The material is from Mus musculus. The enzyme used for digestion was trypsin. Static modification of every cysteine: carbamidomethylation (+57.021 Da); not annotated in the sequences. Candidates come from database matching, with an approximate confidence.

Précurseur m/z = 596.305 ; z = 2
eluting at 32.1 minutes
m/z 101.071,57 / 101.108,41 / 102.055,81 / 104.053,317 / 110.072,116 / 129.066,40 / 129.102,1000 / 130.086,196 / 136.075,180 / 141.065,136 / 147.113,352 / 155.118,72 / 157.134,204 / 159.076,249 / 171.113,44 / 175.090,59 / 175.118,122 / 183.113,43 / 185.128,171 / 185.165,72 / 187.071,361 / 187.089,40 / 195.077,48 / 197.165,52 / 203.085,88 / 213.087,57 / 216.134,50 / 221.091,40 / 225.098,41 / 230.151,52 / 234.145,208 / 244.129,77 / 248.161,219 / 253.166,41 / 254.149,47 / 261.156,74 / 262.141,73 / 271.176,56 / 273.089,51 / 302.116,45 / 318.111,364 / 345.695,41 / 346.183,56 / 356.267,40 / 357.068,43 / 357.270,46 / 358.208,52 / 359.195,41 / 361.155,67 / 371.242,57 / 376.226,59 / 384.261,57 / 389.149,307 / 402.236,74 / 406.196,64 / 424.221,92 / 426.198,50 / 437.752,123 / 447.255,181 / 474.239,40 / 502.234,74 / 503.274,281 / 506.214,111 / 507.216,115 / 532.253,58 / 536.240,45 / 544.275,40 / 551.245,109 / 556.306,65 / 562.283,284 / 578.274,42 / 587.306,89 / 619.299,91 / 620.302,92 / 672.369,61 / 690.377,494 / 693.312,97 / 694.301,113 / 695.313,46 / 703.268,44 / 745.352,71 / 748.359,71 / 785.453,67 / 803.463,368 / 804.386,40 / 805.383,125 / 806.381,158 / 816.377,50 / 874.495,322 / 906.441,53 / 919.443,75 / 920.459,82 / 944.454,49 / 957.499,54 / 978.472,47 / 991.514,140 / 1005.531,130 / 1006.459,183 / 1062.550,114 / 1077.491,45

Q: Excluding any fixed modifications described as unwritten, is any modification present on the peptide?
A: No, none to report.

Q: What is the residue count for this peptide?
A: Peptide length = 11 residues.

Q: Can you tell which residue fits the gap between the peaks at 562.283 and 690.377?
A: A gap of 128.094 fits lysine (K), residue mass 128.095.

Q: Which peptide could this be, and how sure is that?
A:
1. GEMAIKDAQTK, probability 99%

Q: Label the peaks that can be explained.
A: y1-H2O at 129.102 | y6 at 690.377 | y7 at 803.463 | b3 at 318.111 | b2 at 187.071 | y1 at 147.113 | y8 at 874.495 | Imm-M at 104.053 | b4 at 389.149 | y5 at 562.283 | y9^2 at 503.274 | a2 at 159.076 | y2 at 248.161 | AI-CO internal at 157.134 | y1-NH3 at 130.086 | y4 at 447.255 | AI internal at 185.128 | y9 at 1005.531 | y8^2 at 437.752 | precursor-H2O^2 at 587.306 | MA internal at 203.085 | Imm-E at 102.055 | KD internal at 244.129 | b5 at 502.234 | y7^2 at 402.236 | b7 at 745.352 | a4 at 361.155 | y7-H2O at 785.453 | y6-H2O at 672.369 | MA-CO internal at 175.090 | Imm-Q at 101.071 | y3-H2O at 358.208 | y2-H2O at 230.151 | KD-CO internal at 216.134 | b9 at 944.454 | Imm-K at 101.108 | y3-NH3 at 359.195 | y6^2 at 345.695 | y5-H2O at 544.275 | a5 at 474.239

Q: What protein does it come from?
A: Keratin, type II cytoskeletal 8 (Krt8, P11679), residues 348 to 358.